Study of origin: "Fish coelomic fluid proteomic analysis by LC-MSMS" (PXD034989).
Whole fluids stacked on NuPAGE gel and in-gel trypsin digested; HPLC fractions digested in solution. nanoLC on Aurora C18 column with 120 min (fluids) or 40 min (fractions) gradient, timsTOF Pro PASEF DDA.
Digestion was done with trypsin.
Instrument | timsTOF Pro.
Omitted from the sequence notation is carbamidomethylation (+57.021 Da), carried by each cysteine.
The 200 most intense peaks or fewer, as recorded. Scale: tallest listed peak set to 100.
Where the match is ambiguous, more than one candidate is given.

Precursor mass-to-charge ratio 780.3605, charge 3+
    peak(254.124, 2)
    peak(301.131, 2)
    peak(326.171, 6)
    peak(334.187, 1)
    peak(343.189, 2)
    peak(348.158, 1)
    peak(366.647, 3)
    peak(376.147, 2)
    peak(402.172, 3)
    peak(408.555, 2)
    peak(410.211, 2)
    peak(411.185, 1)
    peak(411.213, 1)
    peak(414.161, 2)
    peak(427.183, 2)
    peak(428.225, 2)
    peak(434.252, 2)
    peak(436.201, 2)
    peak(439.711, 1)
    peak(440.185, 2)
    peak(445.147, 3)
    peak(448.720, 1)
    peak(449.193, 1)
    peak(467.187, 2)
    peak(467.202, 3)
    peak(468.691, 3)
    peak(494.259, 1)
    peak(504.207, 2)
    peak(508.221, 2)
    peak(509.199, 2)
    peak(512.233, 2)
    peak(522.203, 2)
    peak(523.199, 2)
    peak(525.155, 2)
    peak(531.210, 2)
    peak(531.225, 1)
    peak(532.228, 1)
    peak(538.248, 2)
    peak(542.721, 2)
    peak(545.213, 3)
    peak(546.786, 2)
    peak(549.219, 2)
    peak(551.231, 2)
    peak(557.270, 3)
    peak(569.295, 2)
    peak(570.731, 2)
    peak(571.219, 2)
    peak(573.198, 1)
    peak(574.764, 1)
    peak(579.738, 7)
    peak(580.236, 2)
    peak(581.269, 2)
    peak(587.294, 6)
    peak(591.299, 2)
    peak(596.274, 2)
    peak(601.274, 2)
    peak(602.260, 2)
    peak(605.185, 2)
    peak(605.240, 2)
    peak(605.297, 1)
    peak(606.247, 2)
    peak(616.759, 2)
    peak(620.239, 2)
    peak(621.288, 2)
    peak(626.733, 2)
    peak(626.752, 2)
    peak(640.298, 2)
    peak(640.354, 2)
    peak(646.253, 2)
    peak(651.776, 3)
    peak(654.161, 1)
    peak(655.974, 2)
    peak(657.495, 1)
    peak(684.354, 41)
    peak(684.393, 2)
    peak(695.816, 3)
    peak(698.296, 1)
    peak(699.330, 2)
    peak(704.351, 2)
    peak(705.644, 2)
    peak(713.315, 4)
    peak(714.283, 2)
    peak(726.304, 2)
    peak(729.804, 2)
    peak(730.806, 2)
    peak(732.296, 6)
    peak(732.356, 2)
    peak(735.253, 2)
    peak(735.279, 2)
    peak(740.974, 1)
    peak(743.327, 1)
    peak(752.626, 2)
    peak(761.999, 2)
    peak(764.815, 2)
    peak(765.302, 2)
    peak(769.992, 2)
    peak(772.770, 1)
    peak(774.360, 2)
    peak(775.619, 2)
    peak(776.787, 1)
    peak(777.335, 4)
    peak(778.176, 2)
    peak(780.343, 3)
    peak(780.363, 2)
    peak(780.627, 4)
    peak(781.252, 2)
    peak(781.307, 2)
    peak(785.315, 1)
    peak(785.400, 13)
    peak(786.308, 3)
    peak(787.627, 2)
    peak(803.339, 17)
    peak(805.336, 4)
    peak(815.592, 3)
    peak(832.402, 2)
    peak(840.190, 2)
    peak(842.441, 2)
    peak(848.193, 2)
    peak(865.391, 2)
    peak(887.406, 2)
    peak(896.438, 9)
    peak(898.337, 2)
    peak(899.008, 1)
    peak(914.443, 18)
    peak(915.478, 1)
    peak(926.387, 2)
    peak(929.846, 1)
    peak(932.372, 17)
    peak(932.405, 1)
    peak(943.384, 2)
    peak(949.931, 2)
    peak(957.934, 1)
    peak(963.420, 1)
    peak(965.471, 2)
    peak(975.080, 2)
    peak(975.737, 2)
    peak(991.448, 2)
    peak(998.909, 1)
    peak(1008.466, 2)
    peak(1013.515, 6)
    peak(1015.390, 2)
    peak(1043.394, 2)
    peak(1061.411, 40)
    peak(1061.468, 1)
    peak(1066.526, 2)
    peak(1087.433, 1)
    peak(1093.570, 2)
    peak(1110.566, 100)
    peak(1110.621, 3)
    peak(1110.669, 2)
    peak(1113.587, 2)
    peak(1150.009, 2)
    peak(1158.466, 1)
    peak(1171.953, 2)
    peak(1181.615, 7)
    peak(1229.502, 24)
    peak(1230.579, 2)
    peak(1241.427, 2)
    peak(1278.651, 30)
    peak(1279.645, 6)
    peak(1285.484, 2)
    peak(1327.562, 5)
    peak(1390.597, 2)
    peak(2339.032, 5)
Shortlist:
1. YHSESQAEEPAPVETPPDEVK (confidence 0.99)
Mods: none
Chemical formula: C101H151N25O39
Theoretical neutral mass: 2338.0601 Da
Bond coverage: 12 of 20
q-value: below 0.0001
Neutral mass: 2338.060 Da
Residues the ladder does not order: Y1-H2, S3-Q6, P17-K21
Marked peaks:
- 301.131: b2
- 326.171: int(PVE)
- 366.647: b6²⁺
- 402.172: b7²⁺
- 411.185: int(TPPD)
- 427.183: int(AEEP)
- 448.720: y8-H2O²⁺
- 494.259: int(PAPVE)
- 522.203: b9-H2O²⁺
- 531.210: b9²⁺
- 538.248: int(PPDEV)
- 546.786: y10-H2O²⁺
- 569.295: y5-H2O
- 570.731: b10-H2O²⁺
- 571.219: b10-NH3²⁺
- 579.738: b10²⁺
- 580.236: b10²⁺+i
- 587.294: y5
- 591.299: y11²⁺
- 684.354: y6
- 704.351: y13²⁺
- 713.315: b13²⁺
- 714.283: b6-H2O
- 732.296: b6
- 774.360: p-H2O³⁺
- 780.363: p³⁺
- 785.315: b7-H2O
- 785.400: y7
- 786.308: b7-NH3
- 803.339: b7
- 896.438: y8-H2O
- 914.443: y8
- 932.372: b8
- 1013.515: y9
- 1043.394: b9-H2O
- 1061.411: b9
- 1110.566: y10
- 1158.466: b10
- 1181.615: y11
- 1229.502: b11
- 1278.651: y12
- 1279.645: y12+i